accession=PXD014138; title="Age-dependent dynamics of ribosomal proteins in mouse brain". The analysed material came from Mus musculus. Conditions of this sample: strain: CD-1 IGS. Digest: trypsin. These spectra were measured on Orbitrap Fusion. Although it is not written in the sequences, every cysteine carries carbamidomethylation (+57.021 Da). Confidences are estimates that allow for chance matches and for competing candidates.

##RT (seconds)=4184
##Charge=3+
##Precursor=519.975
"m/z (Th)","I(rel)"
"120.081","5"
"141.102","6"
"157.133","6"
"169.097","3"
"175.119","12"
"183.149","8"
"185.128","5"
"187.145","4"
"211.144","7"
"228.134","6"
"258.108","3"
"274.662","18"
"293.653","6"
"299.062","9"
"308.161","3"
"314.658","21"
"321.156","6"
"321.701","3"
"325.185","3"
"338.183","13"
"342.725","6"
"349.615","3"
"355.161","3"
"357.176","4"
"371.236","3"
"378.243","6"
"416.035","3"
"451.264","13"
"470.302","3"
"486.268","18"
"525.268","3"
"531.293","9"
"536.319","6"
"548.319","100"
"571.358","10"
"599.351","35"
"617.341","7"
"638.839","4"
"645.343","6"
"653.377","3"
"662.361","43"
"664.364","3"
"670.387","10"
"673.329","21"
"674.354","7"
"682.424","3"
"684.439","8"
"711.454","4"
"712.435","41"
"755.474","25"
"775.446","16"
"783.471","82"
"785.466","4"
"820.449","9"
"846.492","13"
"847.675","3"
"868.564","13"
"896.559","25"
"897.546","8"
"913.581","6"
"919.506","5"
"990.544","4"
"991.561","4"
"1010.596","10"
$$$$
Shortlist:
#1 TIRDIIALNPLYR 99%
Chemical formula: C71H120N20O19; Backbone bonds with an ion: 10 of 12; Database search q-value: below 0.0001; Taxon: Mus musculus
Explained peaks: 175.12 -> y1 +R; 338.18 -> y2 +Y; 451.26 -> y3 +L; 548.32 -> y4 +P; 274.66 -> y4(2+); 662.36 -> y5 +N; 775.45 -> y6 +L; 846.49 -> y7 +A; 371.24 -> b3 +TIR; 486.27 -> b4 +D; 599.35 -> b5 +I; 712.44 -> b6 +I; 783.47 -> b7 +A; 896.56 -> b8 +L; 1010.60 -> b9 +N; 321.16 -> y2-NH3; 531.29 -> y4-NH3; 645.34 -> y5-NH3; 187.15 -> a2; 571.36 -> a5; 684.44 -> a6; 755.47 -> a7; 868.56 -> a8; 157.13 -> internal IA-CO; 183.15 -> internal PL-CO; 185.13 -> internal IA; 211.14 -> internal PL; 228.13 -> internal LN; 325.19 -> internal LNP